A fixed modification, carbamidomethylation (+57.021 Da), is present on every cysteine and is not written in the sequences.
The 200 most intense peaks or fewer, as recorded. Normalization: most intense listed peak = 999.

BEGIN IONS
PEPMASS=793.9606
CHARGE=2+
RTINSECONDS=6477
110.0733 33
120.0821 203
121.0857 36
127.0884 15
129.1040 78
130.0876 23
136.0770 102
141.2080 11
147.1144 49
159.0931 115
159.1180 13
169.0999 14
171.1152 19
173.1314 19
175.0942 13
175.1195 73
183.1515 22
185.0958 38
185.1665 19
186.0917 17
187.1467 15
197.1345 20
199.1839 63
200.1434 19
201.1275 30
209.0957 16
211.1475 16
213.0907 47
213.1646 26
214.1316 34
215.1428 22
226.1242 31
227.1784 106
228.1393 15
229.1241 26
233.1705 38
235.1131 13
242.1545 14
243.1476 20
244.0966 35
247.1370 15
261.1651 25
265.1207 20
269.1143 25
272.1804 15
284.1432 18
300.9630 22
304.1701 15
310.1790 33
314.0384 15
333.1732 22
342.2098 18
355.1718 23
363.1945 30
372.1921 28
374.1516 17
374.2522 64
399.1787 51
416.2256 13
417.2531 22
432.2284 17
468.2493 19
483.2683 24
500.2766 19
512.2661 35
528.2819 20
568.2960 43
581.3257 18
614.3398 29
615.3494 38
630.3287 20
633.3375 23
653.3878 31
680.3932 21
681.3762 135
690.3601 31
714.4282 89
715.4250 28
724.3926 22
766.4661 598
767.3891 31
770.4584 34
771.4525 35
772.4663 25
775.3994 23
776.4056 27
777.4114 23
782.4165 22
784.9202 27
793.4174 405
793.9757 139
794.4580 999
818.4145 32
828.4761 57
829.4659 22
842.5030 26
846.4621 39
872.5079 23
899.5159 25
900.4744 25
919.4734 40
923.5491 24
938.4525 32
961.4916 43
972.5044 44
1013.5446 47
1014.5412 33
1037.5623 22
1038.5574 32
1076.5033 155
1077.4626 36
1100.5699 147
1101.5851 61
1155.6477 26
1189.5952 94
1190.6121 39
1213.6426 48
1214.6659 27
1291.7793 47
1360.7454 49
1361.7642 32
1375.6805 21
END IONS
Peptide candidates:
* LLFLSNANPSLLER (confident, 99%)
Modifications: none; Molecular formula: C72H119N19O21; Error: +15.0 ppm; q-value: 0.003; Protein: Small ribosomal subunit protein mS29 (DAP3, P51398); Residues: 380-393; Species: Homo sapiens; Measured neutral mass: 1585.907 Da; Cleavage: one end was not made by the enzyme; Order not shown by the fragments: P9-L11
Ion assignments: 120.0821 immonium F; 121.0857 immonium F 13C; 175.1195 y1; 199.1839 a2; 227.1784 b2; 304.1701 y2; 374.2522 b3; 417.2531 y3; 714.4282 y6; 715.4250 y6 13C; 828.4761 y7; 899.5159 y8; 1013.5446 y9; 1014.5412 y9 13C; 1100.5699 y10; 1213.6426 y11; 1360.7454 y12

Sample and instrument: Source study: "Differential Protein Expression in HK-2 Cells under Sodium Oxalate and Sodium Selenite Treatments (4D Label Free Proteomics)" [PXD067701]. The sample was sourced from Homo sapiens. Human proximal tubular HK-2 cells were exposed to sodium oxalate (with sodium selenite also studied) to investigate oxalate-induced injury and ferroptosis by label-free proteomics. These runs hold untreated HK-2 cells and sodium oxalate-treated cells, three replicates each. Experimental condition: strain: HK-2; material: cells. Proteins were cut into peptides with trypsin. Mass spectrometer Q Exactive, fragmentation HCD.